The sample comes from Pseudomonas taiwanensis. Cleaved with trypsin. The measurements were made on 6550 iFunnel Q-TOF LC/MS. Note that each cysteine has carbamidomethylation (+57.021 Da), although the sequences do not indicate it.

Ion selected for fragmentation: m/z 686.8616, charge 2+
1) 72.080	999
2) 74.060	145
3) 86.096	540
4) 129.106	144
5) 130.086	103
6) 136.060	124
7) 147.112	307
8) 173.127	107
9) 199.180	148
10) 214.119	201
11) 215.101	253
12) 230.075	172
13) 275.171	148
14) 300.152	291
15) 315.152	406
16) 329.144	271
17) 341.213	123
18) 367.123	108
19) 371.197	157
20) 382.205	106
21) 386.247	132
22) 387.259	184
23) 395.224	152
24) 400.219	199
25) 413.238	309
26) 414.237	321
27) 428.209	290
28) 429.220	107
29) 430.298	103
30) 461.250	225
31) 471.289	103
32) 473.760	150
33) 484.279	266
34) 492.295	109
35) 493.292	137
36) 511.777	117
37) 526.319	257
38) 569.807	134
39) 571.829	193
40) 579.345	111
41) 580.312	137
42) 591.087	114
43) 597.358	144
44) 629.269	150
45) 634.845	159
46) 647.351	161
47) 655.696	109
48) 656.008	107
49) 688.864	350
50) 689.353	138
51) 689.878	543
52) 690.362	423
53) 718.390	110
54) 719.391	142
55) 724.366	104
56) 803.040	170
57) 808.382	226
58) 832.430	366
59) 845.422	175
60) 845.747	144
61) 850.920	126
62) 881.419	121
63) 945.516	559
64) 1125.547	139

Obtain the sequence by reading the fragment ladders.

A neutral mass of 1371.709 Da follows from the precursor at m/z 686.8616 with charge 2+.

In the y series, reading runs from the C-terminus and begins at water plus a proton (19.018):
y1 147.112: +128.094 = K
y2 275.171: +128.059 = Q
y3 461.250: +186.079 = W
y5 647.351: +186.101 = a gap, perhaps S + V
y6 718.390: +71.039 = A
y7 832.430: +114.040 = N
y8 945.516: +113.086 = L/I
MH+ exceeds the last y ion by 427.20, corresponding to an unassigned stretch

b ions in order from the N-terminus, measured from a proton (1.007):
b2 215.101: +214.094 = a gap, perhaps D + V
b 329.144: +114.043 = perhaps N, or G + G
b 428.209: +99.065 = V

These steps get as far as [214.094][114.043]VLNA[186.101]WQK, leaving the gaps open. L = Leu or Ile.

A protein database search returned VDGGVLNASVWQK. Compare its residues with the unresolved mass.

214.094 Da is VD, whose residues add up to 214.095.
114.043 Da is GG, whose residues add up to 114.043.
186.101 Da is SV, whose residues add up to 186.100.
The peptide's calculated mass is 1371.715 Da.

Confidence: confident, 99%
Matched peaks: 72.080 [Imm-V] | 86.096 [Imm-L/I] | 130.086 [y1-NH3] | 147.112 [y1] | 214.119 [GGV internal] | 215.101 [b2] | 230.075 [DGG internal] | 275.171 [y2] | 329.144 [b4] | 400.219 [a5] | 428.209 [b5] | 461.250 [y3] | 647.351 [y5] | 718.390 [y6] | 832.430 [y7] | 945.516 [y8]